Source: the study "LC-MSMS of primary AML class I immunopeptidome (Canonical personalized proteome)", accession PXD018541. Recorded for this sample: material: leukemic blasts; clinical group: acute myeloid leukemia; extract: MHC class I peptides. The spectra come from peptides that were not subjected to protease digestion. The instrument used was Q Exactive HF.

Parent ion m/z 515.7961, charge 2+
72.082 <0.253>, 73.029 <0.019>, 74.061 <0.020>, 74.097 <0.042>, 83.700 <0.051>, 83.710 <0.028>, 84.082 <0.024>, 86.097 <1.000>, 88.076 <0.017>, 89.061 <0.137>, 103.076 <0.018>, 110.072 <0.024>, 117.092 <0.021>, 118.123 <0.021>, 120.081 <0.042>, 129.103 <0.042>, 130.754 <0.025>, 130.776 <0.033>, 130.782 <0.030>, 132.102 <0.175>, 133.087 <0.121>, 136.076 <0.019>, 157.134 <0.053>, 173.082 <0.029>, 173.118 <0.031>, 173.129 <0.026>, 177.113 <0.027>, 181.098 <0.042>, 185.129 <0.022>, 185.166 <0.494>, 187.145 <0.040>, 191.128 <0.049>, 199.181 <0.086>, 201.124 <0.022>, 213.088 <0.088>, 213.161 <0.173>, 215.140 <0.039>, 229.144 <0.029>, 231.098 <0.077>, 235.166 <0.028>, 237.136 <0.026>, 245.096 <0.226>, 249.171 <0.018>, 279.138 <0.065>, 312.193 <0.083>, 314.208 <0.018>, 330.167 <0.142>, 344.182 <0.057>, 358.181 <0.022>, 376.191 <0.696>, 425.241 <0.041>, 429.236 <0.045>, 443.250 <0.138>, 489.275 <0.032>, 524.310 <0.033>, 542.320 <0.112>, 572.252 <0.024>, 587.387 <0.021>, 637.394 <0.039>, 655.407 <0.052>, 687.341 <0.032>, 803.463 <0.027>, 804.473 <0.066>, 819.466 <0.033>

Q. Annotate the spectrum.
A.
ion	m/z
y1	132.10
y2	279.14
y3	376.19
y4	489.28
b2	213.16
b3	314.21
b4	443.25
b5	542.32
b6	655.41
y2-64	215.14
y3-64	312.19
y3-18	358.18
b4-18	425.24
b5-18	524.31
b6-18	637.39
a2	185.17
internal-TE-18	213.09
internal-TE	231.10
internal-PM[Oxidation]	245.10
internal-TEV	330.17
internal-ITE	344.18
imm V	72.08
imm T	74.06
imm L/I	86.10

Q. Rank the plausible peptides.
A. VITEVIPM[Oxidation]L [99%]